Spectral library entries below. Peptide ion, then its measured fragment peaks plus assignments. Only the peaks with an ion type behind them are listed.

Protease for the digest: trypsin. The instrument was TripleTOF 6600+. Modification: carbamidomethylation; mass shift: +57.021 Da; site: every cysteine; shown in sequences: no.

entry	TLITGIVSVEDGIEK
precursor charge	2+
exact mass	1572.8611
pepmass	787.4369
m/z abundance label
129.100 9.1 y1-18
147.112 6.9 y1
187.147 22.8 a2
215.140 51.3 b2
328.224 13.7 b3
411.261 6.9 b4-18
429.270 14.3 b4
468.285 9.1 b5-18
486.296 20.6 b5
599.370 16.0 b6
690.323 13.7 y6
767.460 6.9 b8-18
789.391 18.2 y7
876.434 63.9 y8
975.498 100.0 y9
1145.603 66.0 y11
1246.658 75.6 y12
1359.746 20.6 y13
How sure: firm

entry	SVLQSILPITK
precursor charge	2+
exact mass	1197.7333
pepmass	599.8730
m/z abundance label
129.101 25.0 y1-18
159.111 33.4 a2
187.108 50.0 b2
428.252 16.7 b4
450.286 16.7 y8^2
458.294 91.7 y4
571.382 16.7 y5
771.489 100.0 y7
881.549 16.7 y8-18
882.516 16.7 y8-17
899.570 50.5 y8
1012.631 8.3 y9
How sure: firm